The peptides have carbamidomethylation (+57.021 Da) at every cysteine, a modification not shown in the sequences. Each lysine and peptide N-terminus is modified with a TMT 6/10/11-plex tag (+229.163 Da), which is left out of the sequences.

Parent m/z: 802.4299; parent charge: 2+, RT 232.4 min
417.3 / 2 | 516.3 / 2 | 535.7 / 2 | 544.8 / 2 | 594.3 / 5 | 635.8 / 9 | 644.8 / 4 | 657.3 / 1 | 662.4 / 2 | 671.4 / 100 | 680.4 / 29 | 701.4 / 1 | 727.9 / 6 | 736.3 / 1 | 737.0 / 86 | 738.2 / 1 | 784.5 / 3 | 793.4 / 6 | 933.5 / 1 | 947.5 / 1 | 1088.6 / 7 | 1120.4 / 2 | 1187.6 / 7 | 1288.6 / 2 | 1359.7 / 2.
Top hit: DGPSAGCTIVTALL - 0.90
Formula: C66[13C]4H119N16[15N]O23S
Precursor mass error: -2.3 ppm
Matched intensity: 20%
Bond coverage: 5 of 13
Source protein: Lon protease homolog, mitochondrial (Lonp1, Q924S5)
Species: Rattus norvegicus
Observed mass: 1602.845 Da
Residues the ladder does not order: D1-A5, G6-I9
Ion assignments: {"417.3": "y4", "516.3": "y5", "657.3": "b5", "680.4": "b12^2", "793.4": "parent-H2O^2", "1088.6": "b9", "1187.6": "b10", "1288.6": "b11", "1359.7": "b12"}

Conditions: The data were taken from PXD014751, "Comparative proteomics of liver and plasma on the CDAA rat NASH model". The sample material stems from Rattus norvegicus. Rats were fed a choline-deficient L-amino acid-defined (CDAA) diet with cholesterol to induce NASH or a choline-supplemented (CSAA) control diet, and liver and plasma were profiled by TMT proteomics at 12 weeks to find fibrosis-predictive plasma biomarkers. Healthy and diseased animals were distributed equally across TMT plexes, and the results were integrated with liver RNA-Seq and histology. Recorded for this sample: strain: Han Wistar (RjHan:WI); time: 12 weeks on diet; diet: CDAA and CSAA animals mixed in one TMT plex. Peptides were generated by digestion with trypsin. The instrument in this experiment was Orbitrap Fusion Lumos; ions were fragmented by CID. Fragment m/z values are accurate only to about 0.5.